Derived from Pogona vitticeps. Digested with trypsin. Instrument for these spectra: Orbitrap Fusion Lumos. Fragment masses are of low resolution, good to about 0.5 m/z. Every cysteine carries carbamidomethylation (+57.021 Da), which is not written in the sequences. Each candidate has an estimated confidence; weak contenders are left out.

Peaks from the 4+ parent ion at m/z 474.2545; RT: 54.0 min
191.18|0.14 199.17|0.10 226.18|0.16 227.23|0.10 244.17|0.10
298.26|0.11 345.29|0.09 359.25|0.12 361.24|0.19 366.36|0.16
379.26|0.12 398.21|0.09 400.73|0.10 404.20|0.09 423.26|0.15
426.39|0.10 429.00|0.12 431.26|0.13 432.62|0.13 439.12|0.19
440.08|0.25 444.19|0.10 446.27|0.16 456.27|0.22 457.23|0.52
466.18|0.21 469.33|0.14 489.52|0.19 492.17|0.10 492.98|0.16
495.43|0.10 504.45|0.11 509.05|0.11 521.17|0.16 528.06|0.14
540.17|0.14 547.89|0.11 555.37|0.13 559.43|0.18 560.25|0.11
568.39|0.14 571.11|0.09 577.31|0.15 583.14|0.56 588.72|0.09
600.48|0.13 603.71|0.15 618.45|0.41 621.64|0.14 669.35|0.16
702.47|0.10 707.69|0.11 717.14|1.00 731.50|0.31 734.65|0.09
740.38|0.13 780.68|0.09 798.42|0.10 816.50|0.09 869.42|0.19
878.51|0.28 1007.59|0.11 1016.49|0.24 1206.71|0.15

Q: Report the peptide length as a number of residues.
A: 17 residues long.

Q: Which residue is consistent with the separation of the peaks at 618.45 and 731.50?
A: A gap of 113.05 fits leucine or isoleucine (L/I), residue mass 113.08.

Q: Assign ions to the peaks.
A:
191.18 → a(2)
361.24 → y(3)
366.36 → y(6)++
444.19 → b(9)++ or b(4)-H2O
446.27 → y(12)+++
489.52 → y(4)
504.45 → y(8)++
509.05 → b(10)++
568.39 → y(10)++
583.14 → y(16)+++
618.45 → y(5)
717.14 → y(13)++
731.50 → y(6)
798.42 → b(8)-H2O
816.50 → b(8)
869.42 → b(9)-H2O
878.51 → y(7)
1007.59 → y(8)
1016.49 → b(10)
1206.71 → y(11)

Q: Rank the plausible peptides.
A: FADKPEAGAEFIEKTLK (99%)

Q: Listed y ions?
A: y3, y4, y5, y6, y7, y8, y10, y11, y12, y13 and y16.

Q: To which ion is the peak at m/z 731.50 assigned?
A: m/z: 731.50 | Ion: y(6) | Description: the last 6 residues (IEKTLK), charge 1+

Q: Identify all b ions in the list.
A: b8 and b10.